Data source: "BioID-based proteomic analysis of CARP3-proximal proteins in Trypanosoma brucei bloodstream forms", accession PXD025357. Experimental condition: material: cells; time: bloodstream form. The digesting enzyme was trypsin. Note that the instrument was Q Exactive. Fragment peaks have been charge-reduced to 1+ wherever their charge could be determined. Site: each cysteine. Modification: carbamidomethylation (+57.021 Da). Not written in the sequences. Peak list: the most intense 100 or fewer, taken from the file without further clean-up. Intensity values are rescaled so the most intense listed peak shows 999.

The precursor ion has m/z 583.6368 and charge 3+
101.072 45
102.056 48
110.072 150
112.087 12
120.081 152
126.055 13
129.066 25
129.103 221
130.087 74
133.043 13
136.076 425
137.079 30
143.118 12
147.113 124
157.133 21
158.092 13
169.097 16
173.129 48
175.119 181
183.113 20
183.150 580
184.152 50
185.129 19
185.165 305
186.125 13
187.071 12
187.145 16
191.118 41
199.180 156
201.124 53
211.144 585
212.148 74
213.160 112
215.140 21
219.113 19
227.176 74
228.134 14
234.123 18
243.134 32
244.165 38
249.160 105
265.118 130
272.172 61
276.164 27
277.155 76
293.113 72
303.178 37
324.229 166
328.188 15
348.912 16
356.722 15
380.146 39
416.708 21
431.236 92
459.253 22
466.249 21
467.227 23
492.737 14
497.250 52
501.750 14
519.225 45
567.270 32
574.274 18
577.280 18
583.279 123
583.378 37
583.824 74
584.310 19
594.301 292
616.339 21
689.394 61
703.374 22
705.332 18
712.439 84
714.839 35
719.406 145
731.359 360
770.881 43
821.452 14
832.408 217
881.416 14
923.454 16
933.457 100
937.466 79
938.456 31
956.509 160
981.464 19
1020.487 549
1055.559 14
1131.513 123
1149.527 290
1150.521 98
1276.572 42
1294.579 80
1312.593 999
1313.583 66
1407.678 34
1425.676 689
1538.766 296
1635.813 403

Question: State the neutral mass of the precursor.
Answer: 1747.889 Da, calculated as (m/z − 1.00728) × 3.

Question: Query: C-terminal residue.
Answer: R, that is, arginine.

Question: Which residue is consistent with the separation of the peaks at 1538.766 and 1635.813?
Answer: The peaks are 97.047 apart, matching proline (P) with residue mass 97.053.

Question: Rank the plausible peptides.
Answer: LPLIYESTTHYQQR
Match confidence: 0.99

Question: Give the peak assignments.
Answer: 101.072 immonium Q, 102.056 immonium E, 110.072 immonium H, 112.087 immonium R-NH3, 136.076 immonium Y, 137.079 immonium Y M+1, 158.092 y1-NH3, 175.119 y1, 183.150 a2, 184.152 a2 M+1, 199.180 LI-CO internal, 211.144 b2, 212.148 b2 M+1, 227.176 LI internal, 249.160 IY-CO internal, 265.118 YE-CO internal, 277.155 IY internal, 293.113 YE internal, 303.178 y2, 324.229 b3, 380.146 YES internal, 416.708 y6++, 431.236 y3, 467.227 y7++, 594.301 y4, 616.339 PLIYE internal, 731.359 y5, 832.408 y6, 933.457 y7, 1020.487 y8, 1131.513 y9-H2O, 1149.527 y9, 1150.521 y9 M+1, 1294.579 y10-H2O, 1312.593 y10, 1407.678 y11-H2O, 1425.676 y11, 1538.766 y12, 1635.813 y13

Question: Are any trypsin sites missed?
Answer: None present.

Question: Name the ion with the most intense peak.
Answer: At m/z 1312.593 the ion is y10, which denotes the last 10 residues (YESTTHYQQR), charge 1+.